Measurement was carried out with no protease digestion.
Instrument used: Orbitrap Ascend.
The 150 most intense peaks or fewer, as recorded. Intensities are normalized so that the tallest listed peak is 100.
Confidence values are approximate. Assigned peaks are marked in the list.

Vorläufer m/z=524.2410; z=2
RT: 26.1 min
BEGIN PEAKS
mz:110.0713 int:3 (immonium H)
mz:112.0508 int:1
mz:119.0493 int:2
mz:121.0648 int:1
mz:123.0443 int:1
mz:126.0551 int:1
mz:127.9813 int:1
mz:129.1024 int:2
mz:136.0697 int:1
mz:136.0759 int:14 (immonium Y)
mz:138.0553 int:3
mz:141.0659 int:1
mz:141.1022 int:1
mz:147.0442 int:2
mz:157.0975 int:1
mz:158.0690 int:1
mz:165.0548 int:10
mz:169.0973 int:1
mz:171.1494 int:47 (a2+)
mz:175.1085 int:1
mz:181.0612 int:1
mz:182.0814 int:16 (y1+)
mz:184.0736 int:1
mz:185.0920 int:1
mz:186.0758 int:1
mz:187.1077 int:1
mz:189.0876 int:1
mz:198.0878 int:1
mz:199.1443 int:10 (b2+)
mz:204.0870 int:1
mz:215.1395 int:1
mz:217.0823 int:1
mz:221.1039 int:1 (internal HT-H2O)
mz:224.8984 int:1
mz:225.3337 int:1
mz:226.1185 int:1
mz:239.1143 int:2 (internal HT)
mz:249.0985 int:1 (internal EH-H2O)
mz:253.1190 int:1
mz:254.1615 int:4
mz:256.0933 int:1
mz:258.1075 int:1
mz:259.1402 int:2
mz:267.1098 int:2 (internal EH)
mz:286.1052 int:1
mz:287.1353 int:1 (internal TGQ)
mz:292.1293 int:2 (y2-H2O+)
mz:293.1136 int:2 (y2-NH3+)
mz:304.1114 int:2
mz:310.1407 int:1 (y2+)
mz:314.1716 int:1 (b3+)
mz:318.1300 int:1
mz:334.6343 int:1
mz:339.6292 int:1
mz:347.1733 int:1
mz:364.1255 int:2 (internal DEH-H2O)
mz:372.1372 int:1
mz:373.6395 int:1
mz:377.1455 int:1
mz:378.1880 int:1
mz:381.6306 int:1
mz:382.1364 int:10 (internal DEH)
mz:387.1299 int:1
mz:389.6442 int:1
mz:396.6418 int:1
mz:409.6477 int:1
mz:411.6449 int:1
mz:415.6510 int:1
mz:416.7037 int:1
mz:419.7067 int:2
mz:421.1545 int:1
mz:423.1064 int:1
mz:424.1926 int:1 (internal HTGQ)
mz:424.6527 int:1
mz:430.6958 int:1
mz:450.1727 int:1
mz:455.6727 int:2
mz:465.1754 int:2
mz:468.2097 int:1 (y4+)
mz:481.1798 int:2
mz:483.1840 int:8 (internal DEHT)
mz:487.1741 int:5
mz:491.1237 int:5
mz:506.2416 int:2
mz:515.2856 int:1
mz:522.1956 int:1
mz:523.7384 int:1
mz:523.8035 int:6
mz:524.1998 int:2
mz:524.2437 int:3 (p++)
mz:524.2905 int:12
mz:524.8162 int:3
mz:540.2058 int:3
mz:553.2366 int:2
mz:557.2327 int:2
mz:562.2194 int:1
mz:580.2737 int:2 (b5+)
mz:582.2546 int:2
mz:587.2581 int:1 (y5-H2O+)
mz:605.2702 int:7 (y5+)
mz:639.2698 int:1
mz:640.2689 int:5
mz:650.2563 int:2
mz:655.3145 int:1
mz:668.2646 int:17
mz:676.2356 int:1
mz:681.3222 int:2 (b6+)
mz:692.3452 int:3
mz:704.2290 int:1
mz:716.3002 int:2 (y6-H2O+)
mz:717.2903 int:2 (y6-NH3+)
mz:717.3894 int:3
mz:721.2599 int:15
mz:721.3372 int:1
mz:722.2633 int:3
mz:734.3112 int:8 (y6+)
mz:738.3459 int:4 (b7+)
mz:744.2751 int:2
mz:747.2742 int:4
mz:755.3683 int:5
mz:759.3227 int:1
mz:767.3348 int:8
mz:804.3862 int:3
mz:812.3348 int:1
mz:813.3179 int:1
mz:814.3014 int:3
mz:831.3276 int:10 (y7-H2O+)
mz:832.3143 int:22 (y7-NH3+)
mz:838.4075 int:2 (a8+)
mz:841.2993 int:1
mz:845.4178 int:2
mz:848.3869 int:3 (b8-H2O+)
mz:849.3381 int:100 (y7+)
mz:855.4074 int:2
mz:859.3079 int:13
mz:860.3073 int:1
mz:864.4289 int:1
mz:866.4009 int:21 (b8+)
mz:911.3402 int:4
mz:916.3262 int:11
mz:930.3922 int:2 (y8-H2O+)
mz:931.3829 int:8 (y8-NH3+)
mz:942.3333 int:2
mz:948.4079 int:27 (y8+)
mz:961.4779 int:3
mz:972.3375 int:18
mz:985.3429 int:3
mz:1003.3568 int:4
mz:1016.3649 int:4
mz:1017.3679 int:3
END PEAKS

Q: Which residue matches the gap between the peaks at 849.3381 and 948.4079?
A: The residue matching the gap of 99.0698 is valine (V), residue mass 99.0684.

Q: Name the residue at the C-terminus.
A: It is tyrosine (Y).

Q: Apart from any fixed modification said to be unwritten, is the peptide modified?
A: None.

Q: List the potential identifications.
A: VVDEHTGQY, probability 99%

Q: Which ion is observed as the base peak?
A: The ion y7+ gives the peak at m/z 849.3381; it corresponds to the last 7 residues (DEHTGQY), charge 1+.

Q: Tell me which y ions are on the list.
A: y1, y2, y4, y5, y6, y7 and y8.

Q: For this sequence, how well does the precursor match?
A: m/z (calc) = 524.2407; error = +0.5 ppm.